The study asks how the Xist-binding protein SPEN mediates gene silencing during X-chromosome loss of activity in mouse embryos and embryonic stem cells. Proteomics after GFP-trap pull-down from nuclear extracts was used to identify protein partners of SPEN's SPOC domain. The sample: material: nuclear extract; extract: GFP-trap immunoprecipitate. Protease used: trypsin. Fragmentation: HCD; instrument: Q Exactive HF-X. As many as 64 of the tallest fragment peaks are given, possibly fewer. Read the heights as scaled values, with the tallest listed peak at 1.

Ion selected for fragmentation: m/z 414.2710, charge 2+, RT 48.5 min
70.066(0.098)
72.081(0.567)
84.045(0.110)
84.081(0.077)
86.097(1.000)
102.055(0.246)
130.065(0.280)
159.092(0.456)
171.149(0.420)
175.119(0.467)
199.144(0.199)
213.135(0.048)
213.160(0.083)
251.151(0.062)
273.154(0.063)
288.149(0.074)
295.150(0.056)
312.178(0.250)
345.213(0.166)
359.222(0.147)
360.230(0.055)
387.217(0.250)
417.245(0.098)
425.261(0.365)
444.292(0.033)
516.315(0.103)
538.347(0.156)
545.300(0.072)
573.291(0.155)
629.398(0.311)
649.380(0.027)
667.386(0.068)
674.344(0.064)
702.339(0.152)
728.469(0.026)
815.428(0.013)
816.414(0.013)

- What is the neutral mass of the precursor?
  Result 826.527 Da; calc: (m/z − 1.00728) × 2.

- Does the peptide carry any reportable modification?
  None to report.

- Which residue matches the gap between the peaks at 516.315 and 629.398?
  The gap is 113.083, which matches leucine or isoleucine (L/I), residue mass 113.084.

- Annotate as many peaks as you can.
  72.081: Imm-V | 84.045: Imm-E-H2O | 86.097: Imm-L/I | 102.055: Imm-E | 171.149: a2 | 175.119: y1 | 199.144: b2 | 213.160: int. VL | 417.245: y3 | 516.315: y4 | 629.398: y5 | 728.469: y6

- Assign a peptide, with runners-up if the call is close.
  VVLVLER (99%)

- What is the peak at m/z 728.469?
  m/z 728.469 = y6; the last 6 residues (VLVLER), charge 1+.